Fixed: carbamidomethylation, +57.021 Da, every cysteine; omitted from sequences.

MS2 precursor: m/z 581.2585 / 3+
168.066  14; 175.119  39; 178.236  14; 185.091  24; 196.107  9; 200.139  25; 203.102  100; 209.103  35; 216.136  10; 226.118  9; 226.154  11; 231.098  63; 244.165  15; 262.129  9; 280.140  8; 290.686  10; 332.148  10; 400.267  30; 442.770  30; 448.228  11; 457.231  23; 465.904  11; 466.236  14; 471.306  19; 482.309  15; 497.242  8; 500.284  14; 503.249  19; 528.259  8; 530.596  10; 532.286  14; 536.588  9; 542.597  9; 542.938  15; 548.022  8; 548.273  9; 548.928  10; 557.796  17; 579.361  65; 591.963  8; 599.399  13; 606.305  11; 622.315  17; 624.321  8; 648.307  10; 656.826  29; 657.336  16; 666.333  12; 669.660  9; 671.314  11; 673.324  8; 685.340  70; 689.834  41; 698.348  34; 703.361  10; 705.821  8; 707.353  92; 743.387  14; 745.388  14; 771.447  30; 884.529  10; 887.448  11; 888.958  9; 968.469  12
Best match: TETS(+79.97)EDDLGDKAPKR
Probability correct: 99%
Competing matches: none
PTMs: phosphorylation on S4
Calculated monoisotopic mass: 1740.7567 Da
Precursor error: -1.8 ppm
Intensity explained: 44%
Protein: Receptor expression-enhancing protein 2 (Reep2, Q8VCD6)
Organism: Mus musculus
Neutral mass: 1740.754 Da
Identified fragments:
203.102	a2
707.353	y13-H3PO4++
231.098	b2
175.119	y1
400.267	y3
771.447	y7
442.770	y8++
656.826	y12-H3PO4++
200.139	int KA
471.306	y4
622.315	y11++
557.796	y10++
500.284	y9++
599.399	y5
226.154	int PK
884.529	y8
332.148	b3
705.821	y12++

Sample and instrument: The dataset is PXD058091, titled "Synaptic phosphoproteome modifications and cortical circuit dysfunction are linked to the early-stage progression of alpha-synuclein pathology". The sample was taken from Mus musculus. Conditions of this sample: strain: C57; material: sensorimotor cortex homogenate; treatment: alpha-synuclein preformed fibrils; time: 3 months post-injection; extract: phosphopeptide enrichment (PolyMAC). Cleavage enzyme: trypsin. Instrument used: Orbitrap Fusion Lumos. Fragmentation used: HCD.